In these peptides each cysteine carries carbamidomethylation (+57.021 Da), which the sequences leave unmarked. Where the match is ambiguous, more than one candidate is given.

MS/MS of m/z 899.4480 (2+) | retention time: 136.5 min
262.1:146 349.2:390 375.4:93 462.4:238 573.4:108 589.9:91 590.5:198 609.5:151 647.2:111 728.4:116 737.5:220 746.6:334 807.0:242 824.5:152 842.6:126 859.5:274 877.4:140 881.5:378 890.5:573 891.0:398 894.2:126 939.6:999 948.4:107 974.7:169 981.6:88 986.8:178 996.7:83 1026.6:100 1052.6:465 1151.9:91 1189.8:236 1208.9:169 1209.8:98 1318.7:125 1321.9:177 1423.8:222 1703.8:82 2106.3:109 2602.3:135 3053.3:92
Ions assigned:
262.1	y2+
375.4	y3+
462.4	y4+
609.5	y5+
737.5	y6+
824.5	y7+
939.6	y8+
1052.6	y9+
1151.9	y10+
1208.9	y11+
1321.9	y12+
807.0	y14++
349.2	b3+
590.5	b5+
746.6	b7+
859.5	b8+
974.7	b9+
1189.8	b11+
1423.8	b13+
573.4	b5-NH3+
728.4	b7-H2O+
1318.7	b12-H2O+
842.6	b8-NH3+ or y15++
890.5	prec-H2O++
1209.8	y11+ isotope
Best candidate: NAYQIGVLDSQFSLSR
P(correct): 99%
Chemical formula: C79H124N22O26
Monoisotopic mass: 1796.9057 Da
Bond coverage: 13 of 15
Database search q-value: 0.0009
Protein match: Uncharacterized protein (dnl_27010, A0A975GGM2)
Position in protein: 308-323
Order taken from the database: N1-A2, S15-R16

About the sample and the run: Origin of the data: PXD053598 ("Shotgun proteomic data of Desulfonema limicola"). Taxonomy: Desulfonema limicola str. Jadebusen. Cell pellets lysed in urea/thiourea buffer, reduced, alkylated, trypsin in-solution digest; 1 µg peptides on nanoRSLC trap plus 25 cm C18 column, 240-min gradient, captive spray ESI positive, amaZon speed ETD ion trap, top-20 MS/MS. Experimental condition: strain: Jadebusen; material: cells; extract: whole-cell urea/thiourea lysate, tryptic in-solution digest (shotgun). Proteins were subjected to digestion with trypsin. The instrument was Bruker Daltonics amaZon series. The fragment scans are low resolution (about ±0.5 m/z).